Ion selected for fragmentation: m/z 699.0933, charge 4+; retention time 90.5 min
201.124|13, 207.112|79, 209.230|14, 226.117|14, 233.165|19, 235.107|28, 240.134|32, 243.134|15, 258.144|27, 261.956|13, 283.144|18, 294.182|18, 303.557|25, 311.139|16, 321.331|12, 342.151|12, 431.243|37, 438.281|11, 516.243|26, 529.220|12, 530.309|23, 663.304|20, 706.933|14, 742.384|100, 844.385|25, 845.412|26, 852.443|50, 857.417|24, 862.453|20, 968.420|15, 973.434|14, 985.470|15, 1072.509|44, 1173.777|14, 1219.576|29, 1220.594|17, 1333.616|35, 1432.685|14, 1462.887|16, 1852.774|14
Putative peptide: SFEGLFYFLGSIVNFSQDPDVHFK [0.99]
Mods: none
Theoretical neutral mass: 2792.3486 Da
Cleavages seen: 13 of 23
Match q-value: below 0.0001
Protein: Clathrin heavy chain 1 (CLTC, P49951)
Residues: 707-730
Fragment assignments: y2 (294.182); y3 (431.243); y4 (530.309); y6 (742.384); y7 (857.417); y8 (985.470); y9 (1072.509); y10 (1219.576); y11 (1333.616); y12 (1432.685); y15^2 (845.412); b2 (235.107); b7 (844.385); b5-H2O (516.243); b8-H2O (973.434); a2 (207.112); internal SI (201.124); internal LGS-H2O (240.134); internal LGS (258.144); internal FY-CO (283.144); internal FY (311.139)

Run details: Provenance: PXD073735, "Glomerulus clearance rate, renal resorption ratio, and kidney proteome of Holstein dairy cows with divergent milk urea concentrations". The sample derives from Bos taurus. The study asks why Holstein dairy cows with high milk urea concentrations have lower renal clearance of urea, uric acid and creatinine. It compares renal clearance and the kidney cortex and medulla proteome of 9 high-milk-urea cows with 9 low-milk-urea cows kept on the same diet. Sample conditions: strain: German Holstein; material: kidney cortex and medulla; medium: total mixed ration, 15% crude protein. The proteins underwent trypsin digestion. Run on Q Exactive HF.